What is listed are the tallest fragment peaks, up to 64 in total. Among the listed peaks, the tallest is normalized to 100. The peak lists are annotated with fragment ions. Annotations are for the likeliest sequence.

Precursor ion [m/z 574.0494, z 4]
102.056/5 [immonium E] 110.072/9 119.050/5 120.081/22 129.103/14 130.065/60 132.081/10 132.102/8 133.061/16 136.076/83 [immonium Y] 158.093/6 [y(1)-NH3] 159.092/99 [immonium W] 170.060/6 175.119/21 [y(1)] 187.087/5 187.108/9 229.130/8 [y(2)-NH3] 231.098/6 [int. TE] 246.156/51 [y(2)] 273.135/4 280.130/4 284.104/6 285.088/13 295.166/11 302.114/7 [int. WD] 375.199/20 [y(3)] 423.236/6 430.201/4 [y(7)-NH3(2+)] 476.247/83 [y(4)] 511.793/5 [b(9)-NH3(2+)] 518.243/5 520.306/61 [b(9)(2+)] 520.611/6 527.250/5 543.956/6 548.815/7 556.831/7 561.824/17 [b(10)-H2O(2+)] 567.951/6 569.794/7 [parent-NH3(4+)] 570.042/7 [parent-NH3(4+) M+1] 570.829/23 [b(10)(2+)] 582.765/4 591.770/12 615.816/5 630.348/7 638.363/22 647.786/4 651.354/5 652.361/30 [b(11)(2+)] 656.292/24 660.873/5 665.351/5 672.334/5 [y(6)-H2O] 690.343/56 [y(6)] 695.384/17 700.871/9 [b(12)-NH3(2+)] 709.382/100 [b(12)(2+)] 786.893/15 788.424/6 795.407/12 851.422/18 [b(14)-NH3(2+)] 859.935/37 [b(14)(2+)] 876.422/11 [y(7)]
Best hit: KERGRILADTYNWDVTEAR (prob. 99%)
Elemental formula: C99H157N31O32 | Error: +3.2 ppm | Share of listed intensity explained: 66% | Backbone bonds with an ion: 10 of 18 | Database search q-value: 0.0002 | Neutral mass: 2292.168 Da

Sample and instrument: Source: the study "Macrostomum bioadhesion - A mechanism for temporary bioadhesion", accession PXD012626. Taxonomy: Macrostomum lignano. Conditions of this sample: strain: DV1; material: tail tissue; extract: deglycosylated. Enzyme used for proteolysis: Lys-N. Precursors were fragmented using HCD; instrument: Q Exactive.